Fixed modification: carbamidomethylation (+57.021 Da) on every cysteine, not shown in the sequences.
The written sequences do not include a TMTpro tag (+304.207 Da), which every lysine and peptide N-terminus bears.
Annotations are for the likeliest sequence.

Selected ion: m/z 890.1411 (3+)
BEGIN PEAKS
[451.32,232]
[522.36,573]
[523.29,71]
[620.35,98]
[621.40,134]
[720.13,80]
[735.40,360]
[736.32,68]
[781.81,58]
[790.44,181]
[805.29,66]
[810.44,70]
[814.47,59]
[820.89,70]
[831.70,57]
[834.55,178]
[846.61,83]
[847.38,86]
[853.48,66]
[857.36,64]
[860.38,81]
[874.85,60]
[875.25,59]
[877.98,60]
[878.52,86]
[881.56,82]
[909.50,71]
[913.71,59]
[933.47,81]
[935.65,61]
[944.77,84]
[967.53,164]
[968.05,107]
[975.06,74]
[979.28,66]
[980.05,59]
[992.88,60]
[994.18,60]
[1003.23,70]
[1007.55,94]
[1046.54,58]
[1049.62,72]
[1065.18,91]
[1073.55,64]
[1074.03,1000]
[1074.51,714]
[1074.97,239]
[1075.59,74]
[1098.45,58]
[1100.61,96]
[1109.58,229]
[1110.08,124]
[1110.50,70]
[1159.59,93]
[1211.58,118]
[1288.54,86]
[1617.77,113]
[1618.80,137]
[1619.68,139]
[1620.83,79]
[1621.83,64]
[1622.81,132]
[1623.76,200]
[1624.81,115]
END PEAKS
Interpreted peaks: 451.32 (y1+) | 522.36 (y2+) | 621.40 (y3+) | 735.40 (y4+) | 834.55 (y5+) | 1049.62 (y8+) | 831.70 (y14++) | 790.44 (b4+) | 847.38 (b5+) | 1007.55 (b6+) | 1211.58 (b8+) | 810.44 (b12++) | 967.53 (b16++) | 1074.03 (b18++) | 1109.58 (b19++) | 1046.54 (b7-H2O+) | 1065.18 (b18-H2O++) | 1100.61 (b19-H2O++) | 523.29 (y2+ isotope) | 736.32 (y4+ isotope)
Proposed peptides:
1. VCLIGCGFSTGYGSAVNVAK, probability 99%
Mods: only the fixed ones | Elemental formula: C105[13C]14H192N26[15N]4O34S2 | Calculated mass: 2667.4010 Da | Intensity explained: 47% | Bond coverage: 10 of 19 | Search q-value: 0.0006

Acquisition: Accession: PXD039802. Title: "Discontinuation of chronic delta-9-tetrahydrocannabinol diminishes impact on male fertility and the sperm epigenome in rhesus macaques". Organism of origin: Macaca mulatta. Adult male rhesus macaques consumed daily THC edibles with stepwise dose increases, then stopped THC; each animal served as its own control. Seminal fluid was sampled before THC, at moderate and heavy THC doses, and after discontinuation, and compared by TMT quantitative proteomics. Conditions of this sample: run type: fraction series; material: seminal fluid; mixed conditions: pre-THC, moderate THC, heavy THC and post-discontinuation samples plus pooled reference. Peptides were produced with trypsin as the protease. Measured on Orbitrap Fusion. Fragments were measured at unit resolution, so match them within 0.5 m/z.